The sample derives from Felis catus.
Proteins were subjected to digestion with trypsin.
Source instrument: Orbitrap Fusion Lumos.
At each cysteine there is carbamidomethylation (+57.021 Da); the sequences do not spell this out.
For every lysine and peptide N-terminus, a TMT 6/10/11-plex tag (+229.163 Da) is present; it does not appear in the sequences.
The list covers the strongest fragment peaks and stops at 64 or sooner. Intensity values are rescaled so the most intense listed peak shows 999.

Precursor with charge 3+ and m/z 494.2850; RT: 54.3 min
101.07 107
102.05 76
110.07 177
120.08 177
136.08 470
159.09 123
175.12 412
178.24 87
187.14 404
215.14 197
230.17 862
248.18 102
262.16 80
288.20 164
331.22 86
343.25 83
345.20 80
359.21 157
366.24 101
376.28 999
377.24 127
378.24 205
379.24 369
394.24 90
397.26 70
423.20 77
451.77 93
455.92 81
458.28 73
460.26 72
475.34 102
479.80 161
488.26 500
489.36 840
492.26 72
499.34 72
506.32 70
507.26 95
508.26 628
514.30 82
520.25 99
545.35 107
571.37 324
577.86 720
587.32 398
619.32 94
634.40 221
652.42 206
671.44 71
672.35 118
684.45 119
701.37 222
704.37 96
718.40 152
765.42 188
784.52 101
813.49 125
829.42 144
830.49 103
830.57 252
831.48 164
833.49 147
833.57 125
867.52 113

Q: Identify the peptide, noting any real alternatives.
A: EEVNQYLK (0.99)

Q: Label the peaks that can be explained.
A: 101.07 immonium Q; 102.05 immonium E; 136.08 immonium Y; 230.17 cleaved tag; 331.22 a1; 359.21 b1; 376.28 y1; 460.26 a2; 488.26 b2; 489.36 y2; 587.32 b3; 652.42 y3; 701.37 b4; 829.42 b5

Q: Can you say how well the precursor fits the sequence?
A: The m/z calculates to 494.2852, so the error is -0.5 ppm.

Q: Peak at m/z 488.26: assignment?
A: That's b2 at m/z 488.26, in other words the first 2 residues (EE), charge 1+.